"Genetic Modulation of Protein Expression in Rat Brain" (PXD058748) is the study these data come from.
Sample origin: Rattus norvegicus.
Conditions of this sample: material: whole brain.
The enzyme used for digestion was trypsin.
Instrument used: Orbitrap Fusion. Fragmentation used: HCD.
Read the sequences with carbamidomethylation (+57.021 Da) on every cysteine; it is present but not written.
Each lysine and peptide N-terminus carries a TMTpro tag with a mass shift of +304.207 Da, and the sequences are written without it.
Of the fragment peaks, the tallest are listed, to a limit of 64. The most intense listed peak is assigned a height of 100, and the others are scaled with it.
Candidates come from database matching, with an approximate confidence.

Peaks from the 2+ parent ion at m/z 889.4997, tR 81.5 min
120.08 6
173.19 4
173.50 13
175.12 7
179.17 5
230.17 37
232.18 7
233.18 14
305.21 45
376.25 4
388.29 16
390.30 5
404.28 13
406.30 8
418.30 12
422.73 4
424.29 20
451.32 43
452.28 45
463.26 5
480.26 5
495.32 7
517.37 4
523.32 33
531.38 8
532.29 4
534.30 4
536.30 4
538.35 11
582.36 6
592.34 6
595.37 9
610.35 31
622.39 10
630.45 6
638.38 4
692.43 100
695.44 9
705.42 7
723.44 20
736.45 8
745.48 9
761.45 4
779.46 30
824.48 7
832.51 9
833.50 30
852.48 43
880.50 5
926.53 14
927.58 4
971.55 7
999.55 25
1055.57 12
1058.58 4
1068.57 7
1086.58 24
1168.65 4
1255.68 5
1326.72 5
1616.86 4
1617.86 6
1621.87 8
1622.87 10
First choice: FASLEFSPGSK [0.99]
PTMs: only the fixed ones
Theoretical neutral mass: 1776.9907 Da
Precursor error: -3.3 ppm
Matched intensity: 67%
Bonds covered: 10 of 10
Protein: ER membrane protein complex subunit 1 (Emc1, A0A8I5ZYA8)
Observed mass: 1776.985 Da
Identified fragments: 692.43 [y(4)+], 452.28 [b(1)+], 305.21 [whole tag], 852.48 [b(5)+], 451.32 [y(1)+], 523.32 [b(2)+], 610.35 [b(3)+], 779.46 [y(5)+], 999.55 [b(6)+], 1086.58 [b(7)+], 723.44 [b(4)+], 424.29 [a(1)+], 926.53 [y(6)+], 1055.57 [y(7)+], 538.35 [y(2)+], 695.44 [a(4)+], 595.37 [y(3)+], 495.32 [a(2)+], 1068.57 [b(7)-H2O+], 705.42 [b(4)-H2O+], 971.55 [a(6)+], 824.48 [a(5)+], 120.08 [imm F], 592.34 [b(3)-H2O+], 582.36 [a(3)+], 1326.72 [y(10)+], 880.50 [prec-H2O++], 1255.68 [y(9)+], 1168.65 [y(8)+], 1058.58 [a(7)+], 761.45 [y(5)-H2O+]